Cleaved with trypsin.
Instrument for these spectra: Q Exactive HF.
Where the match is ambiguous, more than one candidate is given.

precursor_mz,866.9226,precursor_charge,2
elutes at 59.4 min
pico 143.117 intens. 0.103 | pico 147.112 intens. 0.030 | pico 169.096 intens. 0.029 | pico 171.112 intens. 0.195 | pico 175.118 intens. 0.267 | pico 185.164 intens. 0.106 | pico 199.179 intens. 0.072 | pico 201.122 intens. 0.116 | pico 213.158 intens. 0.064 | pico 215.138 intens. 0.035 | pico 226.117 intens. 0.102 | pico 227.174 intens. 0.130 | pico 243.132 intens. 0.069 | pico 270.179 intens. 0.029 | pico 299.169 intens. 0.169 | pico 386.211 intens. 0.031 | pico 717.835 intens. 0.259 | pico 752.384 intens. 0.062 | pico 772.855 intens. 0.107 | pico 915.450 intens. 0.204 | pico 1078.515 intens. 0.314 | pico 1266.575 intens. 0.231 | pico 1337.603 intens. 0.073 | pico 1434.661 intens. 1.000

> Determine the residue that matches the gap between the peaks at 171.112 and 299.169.
The two peaks differ by 128.057; this matches glutamine (Q), residue mass 128.059.

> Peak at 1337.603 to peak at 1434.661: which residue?
Here the gap is 97.058, a match for proline (P) with its residue mass of 97.053.

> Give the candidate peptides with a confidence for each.
#1 VAQPAGMYYTSEFLR 99%

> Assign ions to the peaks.
y12 (1434.661); y8 (1078.515); y1 (175.118); y12²⁺ (717.835); y10 (1266.575); y7 (915.450); b2 (171.112); b3 (299.169); y13-H2O²⁺ (772.855); a2 (143.117); QP internal (226.117); y11 (1337.603); y6 (752.384); PA internal (169.096)

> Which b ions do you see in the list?
b2 and b3.

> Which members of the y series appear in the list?
y1, y6, y7, y8, y10, y11 and y12.